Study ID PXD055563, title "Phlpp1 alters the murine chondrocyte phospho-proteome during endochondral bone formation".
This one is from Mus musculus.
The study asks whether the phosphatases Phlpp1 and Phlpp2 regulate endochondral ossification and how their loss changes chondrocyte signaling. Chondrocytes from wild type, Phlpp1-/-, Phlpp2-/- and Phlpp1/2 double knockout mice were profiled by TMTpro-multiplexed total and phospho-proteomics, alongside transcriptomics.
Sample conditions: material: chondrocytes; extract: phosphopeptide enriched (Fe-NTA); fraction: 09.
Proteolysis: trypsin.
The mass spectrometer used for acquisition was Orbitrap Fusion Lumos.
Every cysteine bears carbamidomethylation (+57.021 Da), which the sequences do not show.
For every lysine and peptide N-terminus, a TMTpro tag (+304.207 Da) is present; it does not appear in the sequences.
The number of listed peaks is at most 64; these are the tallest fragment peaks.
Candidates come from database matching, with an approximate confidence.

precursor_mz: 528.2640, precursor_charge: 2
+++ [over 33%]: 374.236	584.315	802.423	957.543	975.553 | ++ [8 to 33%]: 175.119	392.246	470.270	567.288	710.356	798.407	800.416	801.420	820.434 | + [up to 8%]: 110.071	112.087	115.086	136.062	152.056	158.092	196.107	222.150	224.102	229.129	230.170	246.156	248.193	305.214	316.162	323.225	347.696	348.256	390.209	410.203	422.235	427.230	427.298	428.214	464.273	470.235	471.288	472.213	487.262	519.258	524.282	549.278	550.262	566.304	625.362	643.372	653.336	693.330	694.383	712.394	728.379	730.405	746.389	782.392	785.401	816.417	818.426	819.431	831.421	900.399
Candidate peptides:
1) S[+79.9663]PPGSAR: 99%
Modifications: phosphorylation on S1; Intensity explained: 22%; Cleavages seen: 5 of 6; From protein: Protein transport protein Sec16A (Sec16a, E9QAT4); Protein positions: 554-560; Organism: Mus musculus; Measured neutral mass: 1054.513 Da; Residues the ladder does not order: G4-S5
Matched peaks: 175.12 y1 +R; 246.16 y2 +A; 390.21 y4 +GS; 487.26 y5 +P; 584.32 y6 +P; 472.21 b1 +S[+79.9663]; 158.09 y1-NH3; 229.13 y2-NH3; 316.16 y3-NH3; 470.24 y5-NH3; 566.30 y6-H2O; 567.29 y6-NH3; 471.29 b2-H3PO4; 625.36 b4-H3PO4; 712.39 b5-H3PO4; 519.26 prec-H2O(2+); 410.20 int. PPGSA; 112.09 immonium R-NH3; 305.21 cleaved tag